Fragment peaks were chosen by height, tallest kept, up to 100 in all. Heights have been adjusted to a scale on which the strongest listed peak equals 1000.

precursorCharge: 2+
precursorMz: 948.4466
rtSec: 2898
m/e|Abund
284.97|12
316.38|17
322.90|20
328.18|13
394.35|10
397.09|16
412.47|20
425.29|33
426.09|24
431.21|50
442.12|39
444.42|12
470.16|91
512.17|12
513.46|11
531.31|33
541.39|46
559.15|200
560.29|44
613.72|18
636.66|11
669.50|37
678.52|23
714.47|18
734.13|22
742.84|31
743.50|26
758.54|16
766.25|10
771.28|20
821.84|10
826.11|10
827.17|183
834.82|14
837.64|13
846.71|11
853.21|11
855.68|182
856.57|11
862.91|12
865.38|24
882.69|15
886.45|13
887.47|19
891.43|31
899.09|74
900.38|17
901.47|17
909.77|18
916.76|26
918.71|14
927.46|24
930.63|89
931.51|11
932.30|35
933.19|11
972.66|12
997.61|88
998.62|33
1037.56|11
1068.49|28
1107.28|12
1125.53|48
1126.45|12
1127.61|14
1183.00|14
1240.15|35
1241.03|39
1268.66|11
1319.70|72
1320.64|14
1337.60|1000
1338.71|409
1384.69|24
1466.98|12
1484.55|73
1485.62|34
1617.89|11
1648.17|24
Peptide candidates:
1. N[Deamidated]AGPAFPN[Deamidated]GAPWTTTYTK [0.80]
Measured neutral mass: 1894.879 Da
Peak identities:
1337.60: y12
1338.71: y12 13C
559.15: b6
827.17: y15^2
855.68: y16^2
997.61: y8
1484.55: y13
1319.70: y12-H2O
1125.53: y10
541.39: b6-H2O
560.29: b6 13C
669.50: y12^2
998.62: y8 13C
531.31: a6
742.84: y13^2
1068.49: y9
1384.69: b14
1126.45: y10 13C

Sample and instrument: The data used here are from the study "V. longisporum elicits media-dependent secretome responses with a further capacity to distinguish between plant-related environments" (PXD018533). Sample organism: Verticillium longisporum. Sample details: strain: Vl43; material: culture supernatant (exoproteome); medium: simulated xylem medium; time: 4 days in test medium after 4 days pre-culture. The digesting enzyme was trypsin. Data were collected with CID fragmentation on LTQ Orbitrap Velos. Fragments were measured at unit resolution, so match them within 0.5 m/z.